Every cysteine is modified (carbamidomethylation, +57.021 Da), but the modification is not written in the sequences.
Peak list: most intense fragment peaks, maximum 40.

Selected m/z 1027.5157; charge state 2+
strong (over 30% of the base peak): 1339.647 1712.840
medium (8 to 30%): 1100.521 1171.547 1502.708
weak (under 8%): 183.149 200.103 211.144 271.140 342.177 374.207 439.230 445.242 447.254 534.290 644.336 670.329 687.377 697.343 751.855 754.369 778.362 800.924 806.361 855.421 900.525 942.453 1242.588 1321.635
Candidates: {"AQAAPIYPAAASSTGYSTQAK": "99%"}
Mods: none
Calculated mass: 2053.0116 Da
Mass error: +2.5 ppm
Bond coverage: 15 of 20
Order not fixed by the main ion series: A1-Q2, A11-S12, T18-K21
Assignments:
447.25,y4
534.29,y5
697.34,y6
754.37,y7
855.42,y8
942.45,y9
1100.52,y11
1171.55,y12
1242.59,y13
1339.65,y14
670.33,y14^2
1502.71,y15
751.86,y15^2
1712.84,y17
200.10,b2
271.14,b3
342.18,b4
439.23,b5
1321.64,y14-H2O
183.15,int(PI-CO)
211.14,int(PI)
374.21,int(PIY)
445.24,int(APIY)

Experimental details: The sample analysed here came from Polytomella sp. SAG 198.80. Conditions of this sample: strain: SAG 198.80; material: cells; medium: HBP medium with butyrate (1 gC/L); time: exponential growth phase. Protease used: trypsin. The data come from Q Exactive HF.